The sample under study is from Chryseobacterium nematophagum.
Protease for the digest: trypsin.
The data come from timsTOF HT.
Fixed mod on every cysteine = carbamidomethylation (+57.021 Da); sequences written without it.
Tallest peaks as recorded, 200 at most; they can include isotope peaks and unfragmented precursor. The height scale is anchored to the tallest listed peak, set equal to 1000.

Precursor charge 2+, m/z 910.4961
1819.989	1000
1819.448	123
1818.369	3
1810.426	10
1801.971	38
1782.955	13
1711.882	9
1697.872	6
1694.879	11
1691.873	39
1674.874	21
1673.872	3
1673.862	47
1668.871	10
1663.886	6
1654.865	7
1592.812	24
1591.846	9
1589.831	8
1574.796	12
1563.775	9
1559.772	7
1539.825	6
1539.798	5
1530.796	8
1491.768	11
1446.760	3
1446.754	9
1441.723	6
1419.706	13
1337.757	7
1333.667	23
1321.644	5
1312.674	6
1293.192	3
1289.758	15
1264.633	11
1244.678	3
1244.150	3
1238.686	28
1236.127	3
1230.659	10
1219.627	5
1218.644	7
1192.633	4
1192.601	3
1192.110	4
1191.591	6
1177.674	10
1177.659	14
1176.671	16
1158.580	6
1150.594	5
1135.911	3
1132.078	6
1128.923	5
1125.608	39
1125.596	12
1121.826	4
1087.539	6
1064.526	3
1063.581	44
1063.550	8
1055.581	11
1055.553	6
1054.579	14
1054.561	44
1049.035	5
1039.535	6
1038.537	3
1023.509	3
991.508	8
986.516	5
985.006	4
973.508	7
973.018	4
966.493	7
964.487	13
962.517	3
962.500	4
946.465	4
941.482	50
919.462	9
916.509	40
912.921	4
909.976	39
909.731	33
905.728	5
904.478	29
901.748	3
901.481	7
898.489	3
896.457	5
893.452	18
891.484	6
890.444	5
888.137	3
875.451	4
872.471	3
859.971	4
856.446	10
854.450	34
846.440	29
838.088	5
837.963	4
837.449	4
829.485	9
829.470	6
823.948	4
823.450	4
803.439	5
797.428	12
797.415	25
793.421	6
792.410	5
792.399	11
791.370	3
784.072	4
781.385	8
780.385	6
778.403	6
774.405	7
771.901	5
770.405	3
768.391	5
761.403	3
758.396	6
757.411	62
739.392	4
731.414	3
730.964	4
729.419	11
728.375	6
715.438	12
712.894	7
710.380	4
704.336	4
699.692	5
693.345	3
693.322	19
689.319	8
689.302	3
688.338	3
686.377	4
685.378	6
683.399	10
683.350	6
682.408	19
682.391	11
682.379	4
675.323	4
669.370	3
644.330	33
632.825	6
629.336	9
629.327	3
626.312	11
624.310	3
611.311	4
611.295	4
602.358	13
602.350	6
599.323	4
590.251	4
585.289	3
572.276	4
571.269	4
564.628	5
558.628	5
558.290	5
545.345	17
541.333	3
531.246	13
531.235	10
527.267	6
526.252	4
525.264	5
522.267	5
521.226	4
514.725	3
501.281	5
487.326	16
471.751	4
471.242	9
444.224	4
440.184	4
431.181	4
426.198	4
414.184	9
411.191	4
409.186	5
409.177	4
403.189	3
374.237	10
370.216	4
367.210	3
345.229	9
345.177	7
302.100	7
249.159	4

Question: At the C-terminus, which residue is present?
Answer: K = lysine.

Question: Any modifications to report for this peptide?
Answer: Negative.

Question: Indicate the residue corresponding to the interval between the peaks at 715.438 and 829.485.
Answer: The residue mass of asparagine (N) is 114.043, which matches the gap of 114.047.

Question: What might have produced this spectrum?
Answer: TKDGELLFSNIDLNLK 99%

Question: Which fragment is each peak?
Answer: p (1819.99), b7 (757.41), b15 (1673.86), y9 (1063.58), y8 (916.51), b6 (644.33), b8 (904.48), b12 (1333.67), b15 13C (1674.87), y10 (1176.67), y4 (487.33), y11 (1289.76), b5 (531.25), y5 (602.36), y6 (715.44), y13-H2O^2 (729.42), b6-H2O (626.31), y10 13C (1177.67), y3 (374.24), b13 (1446.75), y7 (829.49), b9 (991.51), b3 (345.18), b11 (1218.64), p-H2O^2 (901.48), b9-H2O (973.51), b10-H2O (1087.54), b14-H2O^2 (771.90), b7-H2O (739.39), b8-NH3^2 (444.22), b15^2 (837.45), y15^2 (859.97), y8-H2O (898.49)

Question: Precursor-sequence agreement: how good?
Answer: By calculation the m/z is 910.4936, which means an error of +2.7 ppm.

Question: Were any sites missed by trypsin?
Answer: The number of missed sites is 1: after K2.

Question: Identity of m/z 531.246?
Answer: m/z 531.246: b5, the first 5 residues (TKDGE), charge 1+.